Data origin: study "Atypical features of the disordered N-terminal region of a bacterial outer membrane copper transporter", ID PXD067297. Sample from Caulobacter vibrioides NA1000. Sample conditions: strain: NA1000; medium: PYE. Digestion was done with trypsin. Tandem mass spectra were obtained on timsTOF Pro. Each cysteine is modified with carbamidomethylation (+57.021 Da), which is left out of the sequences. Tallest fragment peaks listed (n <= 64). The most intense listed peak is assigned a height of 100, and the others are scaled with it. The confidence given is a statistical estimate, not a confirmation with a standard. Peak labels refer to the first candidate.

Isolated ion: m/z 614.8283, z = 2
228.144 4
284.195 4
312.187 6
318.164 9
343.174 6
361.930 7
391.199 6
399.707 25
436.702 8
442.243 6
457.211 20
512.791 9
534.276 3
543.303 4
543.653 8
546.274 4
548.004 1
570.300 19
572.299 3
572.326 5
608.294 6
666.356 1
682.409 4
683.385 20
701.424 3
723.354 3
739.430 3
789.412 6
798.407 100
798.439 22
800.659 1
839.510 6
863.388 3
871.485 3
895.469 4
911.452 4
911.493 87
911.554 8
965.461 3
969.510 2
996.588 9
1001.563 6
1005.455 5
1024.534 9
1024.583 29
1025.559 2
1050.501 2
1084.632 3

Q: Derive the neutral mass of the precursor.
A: 1227.642 Da; that is (m/z − 1.00728) times 2.

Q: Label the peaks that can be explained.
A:
- 228.144: b2
- 284.195: internal-ILG
- 318.164: y3
- 343.174: b3
- 391.199: b7-17(2+)
- 399.707: b7(2+)
- 457.211: b4
- 512.791: b9(2+)
- 546.274: y5
- 570.300: b5
- 666.356: b6-17
- 683.385: b6
- 798.407: b7
- 911.493: b8
- 1024.583: b9

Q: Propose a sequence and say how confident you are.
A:
1. RADNILDILGE 0.99

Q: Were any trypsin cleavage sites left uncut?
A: Yes, 1: after R1.